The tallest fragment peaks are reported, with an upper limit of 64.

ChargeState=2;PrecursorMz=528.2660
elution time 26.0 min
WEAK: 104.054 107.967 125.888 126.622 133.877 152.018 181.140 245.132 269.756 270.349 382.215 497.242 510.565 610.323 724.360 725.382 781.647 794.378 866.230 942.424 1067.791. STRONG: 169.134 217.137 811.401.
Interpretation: LMSNLDSNR[Label:13C(6)]
How sure: 0.99
Mods: a heavy SILAC label on R9 | Formula: C35[13C]6H72N14O16S | Monoisotopic mass: 1054.5173 Da | Mass error: +0.2 ppm | Matched intensity: 58% | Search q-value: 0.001 | Protein: Protein S100-A4 (S100A4, P26447) | Residues: 58-66 | Residues whose order the peaks leave open: S7-N8
Fragment matches:
181.14,y(1)
382.22,y(3)
497.24,y(4)
610.32,y(5)
724.36,y(6)
811.40,y(7)
942.42,y(8)
245.13,b(2)
794.38,y(7)-NH3
217.14,a(2)
104.05,imm. M

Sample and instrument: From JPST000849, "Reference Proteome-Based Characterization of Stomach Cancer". Organism(s): Homo sapiens. Sample conditions: strain: SNU-1; material: cells; health: stomach cancer; fraction: fraction 7. Digestion enzyme: trypsin. Spectra were acquired by HCD fragmentation; the instrument was Q Exactive.